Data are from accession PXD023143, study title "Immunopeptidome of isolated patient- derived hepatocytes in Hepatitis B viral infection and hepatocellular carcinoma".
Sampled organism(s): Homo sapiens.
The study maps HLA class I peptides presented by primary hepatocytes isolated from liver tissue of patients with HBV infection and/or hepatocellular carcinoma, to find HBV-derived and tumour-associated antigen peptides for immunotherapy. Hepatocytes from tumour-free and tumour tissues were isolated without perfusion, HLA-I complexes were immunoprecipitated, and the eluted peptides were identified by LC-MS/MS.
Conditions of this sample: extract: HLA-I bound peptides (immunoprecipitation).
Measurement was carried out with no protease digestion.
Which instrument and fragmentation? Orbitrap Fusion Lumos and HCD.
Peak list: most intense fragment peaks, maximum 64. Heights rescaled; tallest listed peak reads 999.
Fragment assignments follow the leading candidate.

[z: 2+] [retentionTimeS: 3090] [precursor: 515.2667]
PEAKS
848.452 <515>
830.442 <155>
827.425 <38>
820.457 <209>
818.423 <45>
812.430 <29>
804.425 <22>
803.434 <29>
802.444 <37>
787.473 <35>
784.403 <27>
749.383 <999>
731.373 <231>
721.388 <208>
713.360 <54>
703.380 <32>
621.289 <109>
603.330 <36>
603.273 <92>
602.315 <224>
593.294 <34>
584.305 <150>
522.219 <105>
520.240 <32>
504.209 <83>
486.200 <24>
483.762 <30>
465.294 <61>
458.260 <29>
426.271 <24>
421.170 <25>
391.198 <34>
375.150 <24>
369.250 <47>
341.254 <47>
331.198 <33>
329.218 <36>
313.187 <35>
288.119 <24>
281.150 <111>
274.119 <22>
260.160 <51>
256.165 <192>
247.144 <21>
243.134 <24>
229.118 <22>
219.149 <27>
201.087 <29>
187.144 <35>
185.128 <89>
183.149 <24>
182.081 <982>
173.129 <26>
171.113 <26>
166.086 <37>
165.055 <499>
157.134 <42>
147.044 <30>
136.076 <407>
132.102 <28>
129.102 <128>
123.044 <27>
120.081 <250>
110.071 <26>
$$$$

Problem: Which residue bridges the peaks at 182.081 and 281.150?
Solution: They sit 99.069 apart, and that matches valine (V) (residue mass 99.068).

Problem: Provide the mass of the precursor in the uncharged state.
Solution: Applying (m/z − 1.00728) × 2 yields 1028.519 Da.

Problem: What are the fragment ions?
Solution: 182.08 (y1), 281.15 (y2), 329.22 (b3), 458.26 (b4), 602.32 (b6), 749.38 (b7), 848.45 (b8), 584.31 (b6-H2O), 731.37 (b7-H2O), 830.44 (b8-H2O), 721.39 (a7), 820.46 (a8), 219.15 (int(FV-CO)), 247.14 (int(FV)), 288.12 (int(TEG)), 375.15 (int(TEGS)), 391.20 (int(GSFV)), 421.17 (int(EGSF)), 120.08 (immonium F), 136.08 (immonium Y)

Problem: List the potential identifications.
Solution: KVTEGSFVY
Estimated confidence: firm, 99%

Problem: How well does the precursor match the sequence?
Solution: +1.0 ppm, based on a calculated m/z of 515.2662.

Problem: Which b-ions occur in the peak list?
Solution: b3, b4, b6, b7 and b8.